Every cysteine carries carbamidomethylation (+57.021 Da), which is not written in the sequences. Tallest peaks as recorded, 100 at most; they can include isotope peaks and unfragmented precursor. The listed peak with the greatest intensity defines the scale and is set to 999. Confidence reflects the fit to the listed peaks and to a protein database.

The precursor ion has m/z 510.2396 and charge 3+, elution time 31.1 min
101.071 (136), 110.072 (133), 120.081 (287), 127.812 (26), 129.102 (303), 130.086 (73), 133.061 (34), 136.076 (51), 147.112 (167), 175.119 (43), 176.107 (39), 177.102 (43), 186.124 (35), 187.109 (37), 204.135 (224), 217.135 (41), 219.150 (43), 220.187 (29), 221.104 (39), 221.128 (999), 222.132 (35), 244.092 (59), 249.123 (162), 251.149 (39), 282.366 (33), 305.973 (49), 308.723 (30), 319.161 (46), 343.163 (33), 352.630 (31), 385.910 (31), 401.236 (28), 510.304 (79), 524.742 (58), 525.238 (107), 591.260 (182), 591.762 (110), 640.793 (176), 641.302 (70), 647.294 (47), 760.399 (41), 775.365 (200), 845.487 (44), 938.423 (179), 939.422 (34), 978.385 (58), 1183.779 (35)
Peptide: TFVDQYGQRDDGK (very strong, 99%)
Chemical formula: C65H97N19O24; Share of listed intensity explained: 77%; Backbone bonds with an ion: 7 of 12; Source protein: Calbindin (CALB1, P05937); Residues: 60-72; Stretches of unproven order: T1-F2, D4-Q5, G7-D10
Fragment ions:
101.071	Imm-Q
120.081	Imm-F
129.102	y1-H2O
130.086	y1-NH3
136.076	Imm-Y
147.112	y1
186.124	y2-H2O
187.109	y2-NH3
204.135	y2
221.128	a2
222.132	a2 isotope
244.092	int(DQ)
249.123	b2
319.161	y3
343.163	int(VDQ)
524.742	y9-H2O²⁺
525.238	y9-NH3²⁺
591.260	y10²⁺
591.762	y10²⁺ isotope
640.793	y11²⁺
775.365	y7
938.423	y8
939.422	y8 isotope

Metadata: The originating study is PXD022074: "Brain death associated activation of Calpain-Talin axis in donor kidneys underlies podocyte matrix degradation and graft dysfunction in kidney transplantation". The sample under study is from Homo sapiens. Conditions of this sample: run type: fraction series; material: kidney cortex biopsy, pooled; fraction: gel slice 18. The digesting enzyme was trypsin. Instrument for these spectra: Q Exactive HF.